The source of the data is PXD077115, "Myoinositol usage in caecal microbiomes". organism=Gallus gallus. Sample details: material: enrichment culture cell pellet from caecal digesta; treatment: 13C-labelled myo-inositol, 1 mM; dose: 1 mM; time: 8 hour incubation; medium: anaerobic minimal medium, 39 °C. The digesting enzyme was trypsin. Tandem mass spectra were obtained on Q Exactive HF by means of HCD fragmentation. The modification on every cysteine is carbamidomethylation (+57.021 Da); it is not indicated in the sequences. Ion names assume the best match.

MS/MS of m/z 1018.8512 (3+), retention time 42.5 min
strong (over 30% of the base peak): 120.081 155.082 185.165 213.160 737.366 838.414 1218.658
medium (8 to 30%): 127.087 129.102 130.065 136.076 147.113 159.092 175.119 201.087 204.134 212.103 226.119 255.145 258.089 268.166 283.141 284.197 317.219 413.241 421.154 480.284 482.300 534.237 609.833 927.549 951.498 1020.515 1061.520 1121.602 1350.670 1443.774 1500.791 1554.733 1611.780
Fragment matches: y1 +K (147.113), y2 +G (204.134), y3 +L (317.219), y4 +Y (480.284), y6 +PC (737.366), y7 +T (838.414), y8 +L (951.498), y10 +GL (1121.602), y11 +P (1218.658), y11++ (609.833), y14 +PGA (1443.774), y15 +G (1500.791), b2 +VI (213.160), b3 +A (284.197), b4 +E (413.241), b15 (1611.780), y1-H2O (129.102), b13-H2O (1350.670), a2 (185.165), int(PG-CO) (127.087), int(PG) (155.082), int(AE) (201.087), int(GPG) (212.103), int(PGA) (226.119), int(PC) (258.089), int(PGL) (268.166), int(GPGA) (283.141), int(PCY) (421.154), int(PGLLT) (482.300), int(PCYL) (534.237), imm(F) (120.081), imm(Y) (136.076), imm(W) (159.092)
Call: VIAEFDTPGHTLSWGPGAPGLLTPCYLGK - firm
Modified residues: only the fixed ones | Elemental formula: C141H212N34O40S | Calculated monoisotopic mass: 3053.5321 Da | Cleavages seen: 14 of 28 | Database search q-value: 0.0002 | Observed mass: 3053.532 Da | Order taken from the database: V1-I2, F5-W14, P16-A18, G20-L21, P24-C25